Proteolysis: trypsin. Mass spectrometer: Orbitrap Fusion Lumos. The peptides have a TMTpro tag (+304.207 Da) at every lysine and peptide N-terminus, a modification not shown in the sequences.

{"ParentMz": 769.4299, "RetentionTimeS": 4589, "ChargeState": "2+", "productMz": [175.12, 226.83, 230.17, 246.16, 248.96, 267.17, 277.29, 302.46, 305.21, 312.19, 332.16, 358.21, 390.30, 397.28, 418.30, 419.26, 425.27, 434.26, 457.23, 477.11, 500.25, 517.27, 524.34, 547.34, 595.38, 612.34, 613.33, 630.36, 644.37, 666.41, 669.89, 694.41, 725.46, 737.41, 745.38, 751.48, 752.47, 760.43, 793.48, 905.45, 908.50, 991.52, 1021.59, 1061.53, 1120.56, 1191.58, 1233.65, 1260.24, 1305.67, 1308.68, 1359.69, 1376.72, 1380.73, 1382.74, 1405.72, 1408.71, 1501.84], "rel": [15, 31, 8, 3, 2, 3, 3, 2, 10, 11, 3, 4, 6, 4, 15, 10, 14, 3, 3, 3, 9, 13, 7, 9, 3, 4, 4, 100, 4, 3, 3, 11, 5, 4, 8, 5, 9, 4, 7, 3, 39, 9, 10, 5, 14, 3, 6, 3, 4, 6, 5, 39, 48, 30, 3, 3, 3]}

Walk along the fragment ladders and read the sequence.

The precursor sits at m/z 769.4299 with charge 2+, so the neutral mass is 1536.845 Da.

Take water plus a proton (19.018) as the start and read the y series from the C-terminus:
y1 175.12: +156.10 = R
y ion 517.27: +342.15 = a stretch of undetermined residues
y ion 630.36: +113.09 = L/I
y ion 745.38: +115.02 = D
y ion 991.52: +246.14 = a gap, perhaps F + V
y ion 1120.56: +129.04 = E
Step from the final y ion to the whole peptide (MH+): 417.29 = L/I with the terminal +304.21

The b ions, taken from the N-terminus, build up from a proton (1.007):
b1 418.30: +417.29 = L/I with the terminal +304.21
b2 547.34: +129.04 = E
b3 694.41: +147.07 = F
b4 793.48: +99.07 = V
b5 908.50: +115.02 = D
b6 1021.59: +113.09 = L/I

Sequence with mass gaps: LEFVDL[342.15]R. I and L are not distinguished.

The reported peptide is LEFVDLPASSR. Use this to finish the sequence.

PASS weighs 342.154, for the gap of 342.15.
Total: 1536.847 Da calculated, 1536.845 Da from the precursor.

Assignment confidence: 0.99
Identified fragments:
y1: 175.12
tag ion: 305.21
y3-NH3: 332.16
a1: 390.30
b1: 418.30
y5-NH3: 500.25
y5: 517.27
b2: 547.34
y6-H2O: 612.34
y6-NH3: 613.33
y6: 630.36
a3: 666.41
b3: 694.41
y7: 745.38
p-H2O²⁺: 760.43
b4: 793.48
b5: 908.50
y9: 991.52
b6: 1021.59
y10: 1120.56